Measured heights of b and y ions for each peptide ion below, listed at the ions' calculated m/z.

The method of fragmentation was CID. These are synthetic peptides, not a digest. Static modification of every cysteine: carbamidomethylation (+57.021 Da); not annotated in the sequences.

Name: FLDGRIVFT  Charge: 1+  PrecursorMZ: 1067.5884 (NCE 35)
366.202 1 y3
376.187 1 b3
433.208 1 b4
479.286 1 y4
589.309 9 b5
635.388 1 y5
692.409 100 y6
702.393 2 b6
801.462 6 b7
807.436 3 y7
920.520 10 y8
948.530 23 b8

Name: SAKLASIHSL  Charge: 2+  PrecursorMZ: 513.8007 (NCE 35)
159.076 2 b2
219.134 12 y2
236.150 1 b5²⁺
287.171 12 b3
314.177 1 y6²⁺
336.208 1 b7²⁺
356.193 30 y3
400.255 56 b4
404.737 93 b8²⁺
434.766 82 y8²⁺
448.253 100 b9²⁺
469.277 9 y4
470.285 9 y9²⁺
471.293 34 b5
556.309 42 y5
558.325 7 b6
627.346 78 y6
671.409 35 b7
740.430 67 y7
808.468 25 b8
868.525 8 y8
895.500 1 b9
939.562 1 y9

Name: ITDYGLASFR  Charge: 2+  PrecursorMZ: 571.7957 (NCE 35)
175.119 1 y1
215.139 17 b2
322.187 10 y2
325.685 1 y6²⁺
330.166 11 b3
407.216 1 y7²⁺
409.219 39 y3
464.730 4 y8²⁺
480.257 52 y4
493.229 19 b4
515.254 7 y9²⁺
550.251 14 b5
593.341 19 y5
650.362 65 y6
663.335 27 b6
734.372 22 b7
813.425 32 y7
821.404 6 b8
928.452 100 y8
968.472 2 b9
1029.500 17 y9

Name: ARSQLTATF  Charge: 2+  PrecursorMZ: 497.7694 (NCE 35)
166.086 28 y1
222.122 1 b4²⁺
228.146 2 b2
267.134 35 y2
315.178 1 b3
329.188 1 b6²⁺
338.171 9 y3
364.706 6 b7²⁺
415.230 100 b8²⁺
439.219 12 y4
443.236 3 b4
462.251 1 y8²⁺
552.303 3 y5
556.320 22 b5
657.368 25 b6
680.361 1 y6
728.405 55 b7
767.393 3 y7
829.453 64 b8

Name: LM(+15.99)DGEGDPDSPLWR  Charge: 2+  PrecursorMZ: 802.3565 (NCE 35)
261.127 2 b2
361.198 3 y2
376.154 4 b3
433.175 1 b4
474.282 4 y3
562.218 9 b5
571.335 23 y4
586.273 1 y10²⁺
619.239 2 b6
658.367 25 y5
672.297 2 y12²⁺
734.266 55 b7
745.814 4 y13²⁺
773.394 2 y6
831.319 1 b8
870.447 100 y7
946.346 11 b9
985.474 9 y8
1033.378 12 b10
1042.495 28 y9
1130.431 1 b11
1171.538 3 y10
1228.559 6 y11
1243.515 3 b12
1343.586 19 y12
1429.594 5 b13
1490.622 1 y13

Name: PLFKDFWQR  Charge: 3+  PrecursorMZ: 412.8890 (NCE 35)
175.119 2 y1
211.144 11 b2
243.657 1 b4²⁺
245.132 1 y3²⁺
301.171 12 b5²⁺
303.178 12 y2
318.666 9 y4²⁺
358.213 3 b3
374.705 9 b6²⁺
376.180 1 y5²⁺
440.227 15 y6²⁺
467.745 4 b7²⁺
486.307 2 b4
489.257 17 y3
513.761 100 y7²⁺
531.774 1 b8²⁺
570.303 57 y8²⁺
601.334 3 b5
636.325 11 y4
748.403 1 b6
751.352 17 y5
879.447 2 y6
934.482 1 b7
1026.516 1 y7

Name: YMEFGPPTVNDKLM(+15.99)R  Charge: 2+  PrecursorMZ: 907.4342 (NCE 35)
295.111 6 b2
322.154 1 y2
424.154 12 b3
435.238 5 y3
446.239 1 y7²⁺
545.290 6 y9²⁺
563.333 34 y4
571.222 5 b4
593.816 77 y10²⁺
622.327 40 y11²⁺
628.244 8 b5
678.360 9 y5
690.319 1 b12²⁺
695.861 77 y12²⁺
725.296 6 b6
746.861 1 b13²⁺
760.382 35 y13²⁺
792.403 35 y6
820.378 1 b14²⁺
822.349 3 b7
825.903 10 y14²⁺
891.472 22 y7
923.397 3 b8
992.519 7 y8
1022.465 12 b9
1089.572 32 y9
1136.508 3 b10
1186.625 100 y10
1243.646 65 y11
1251.535 23 b11
1379.630 6 b12
1390.715 12 y12
1492.714 6 b13
1519.757 5 y13
1639.750 8 b14
1650.798 1 y14

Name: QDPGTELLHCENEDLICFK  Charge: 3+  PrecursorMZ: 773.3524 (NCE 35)
244.093 3 b2
284.152 1 y4²⁺
294.181 2 y2
341.146 1 b3
398.167 1 b4
398.207 1 y6²⁺
454.212 6 y3
496.246 1 b9²⁺
499.215 2 b5
519.750 2 y8²⁺
567.296 6 y4
576.261 2 b10²⁺
584.271 1 y9²⁺
628.257 2 b6
664.286 4 y10²⁺
680.380 8 y5
732.816 11 y11²⁺
741.341 4 b7
762.325 12 b13²⁺
789.358 5 y12²⁺
795.407 5 y6
819.839 2 b14²⁺
845.900 12 y13²⁺
854.425 1 b8
876.381 2 b15²⁺
910.421 7 y14²⁺
924.450 5 y7
960.945 2 y15²⁺
989.456 5 y16²⁺
991.484 1 b9
1012.938 2 b17²⁺
1037.982 100 y17²⁺
1038.492 100 y8
1086.472 1 b18²⁺
1095.496 2 y18²⁺
1151.515 1 b10
1167.535 1 y9
1280.558 1 b11
1327.566 2 y10
1394.600 1 b12
1464.625 1 y11
1577.709 1 y12

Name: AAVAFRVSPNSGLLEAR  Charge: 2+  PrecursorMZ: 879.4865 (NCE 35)
246.156 4 y2
313.187 4 b4
375.199 9 y3
401.732 2 b8²⁺
430.235 3 y8²⁺
450.259 4 b9²⁺
460.255 9 b5
488.283 5 y4
507.280 2 b10²⁺
522.278 5 y10²⁺
579.307 5 b12²⁺
601.367 8 y5
616.357 46 b6
635.849 10 b13²⁺
649.862 5 y12²⁺
658.388 19 y6
692.391 7 b14²⁺
715.425 33 b7
723.397 7 y13²⁺
745.420 20 y7
758.915 38 y14²⁺
792.431 5 b16²⁺
802.457 36 b8
808.449 33 y15²⁺
859.463 10 y8
956.516 73 y9
1013.553 23 b10
1043.548 92 y10
1100.585 6 b11
1142.616 72 y11
1157.606 18 b12
1270.690 27 b13
1383.774 21 b14
1445.786 2 y13
1512.817 100 b15
1516.823 9 y14
1583.854 21 b16